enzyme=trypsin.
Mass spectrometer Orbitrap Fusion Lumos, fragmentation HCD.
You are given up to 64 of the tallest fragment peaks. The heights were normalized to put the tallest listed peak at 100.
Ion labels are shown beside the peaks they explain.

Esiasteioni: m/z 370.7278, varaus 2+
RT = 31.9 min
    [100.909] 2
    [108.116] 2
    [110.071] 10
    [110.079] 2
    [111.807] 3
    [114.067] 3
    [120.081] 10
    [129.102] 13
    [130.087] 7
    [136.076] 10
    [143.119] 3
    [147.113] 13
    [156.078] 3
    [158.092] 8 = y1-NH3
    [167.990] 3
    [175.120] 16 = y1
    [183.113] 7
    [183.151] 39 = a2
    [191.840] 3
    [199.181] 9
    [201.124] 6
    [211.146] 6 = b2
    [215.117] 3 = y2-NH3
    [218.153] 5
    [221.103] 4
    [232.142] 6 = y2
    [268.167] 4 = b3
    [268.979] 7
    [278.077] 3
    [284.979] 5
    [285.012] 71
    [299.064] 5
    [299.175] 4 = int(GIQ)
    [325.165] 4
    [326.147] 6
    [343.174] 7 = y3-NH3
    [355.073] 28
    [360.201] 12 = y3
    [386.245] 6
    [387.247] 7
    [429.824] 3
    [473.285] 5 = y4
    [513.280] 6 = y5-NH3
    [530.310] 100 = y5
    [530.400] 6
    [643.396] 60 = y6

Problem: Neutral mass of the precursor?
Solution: 739.441 Da, where the mass equals 2 times (m/z − 1.00728).

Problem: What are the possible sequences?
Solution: PLGIQGR
Confidence in the match: highly likely, 95%
Alternative assignments: -

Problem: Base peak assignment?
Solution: The identity of the m/z 530.310 peak is y5: the last 5 residues (GIQGR), charge 1+.

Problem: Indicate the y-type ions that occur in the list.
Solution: y1, y2, y3, y4, y5 and y6.

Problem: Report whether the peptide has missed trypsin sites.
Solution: No missed sites.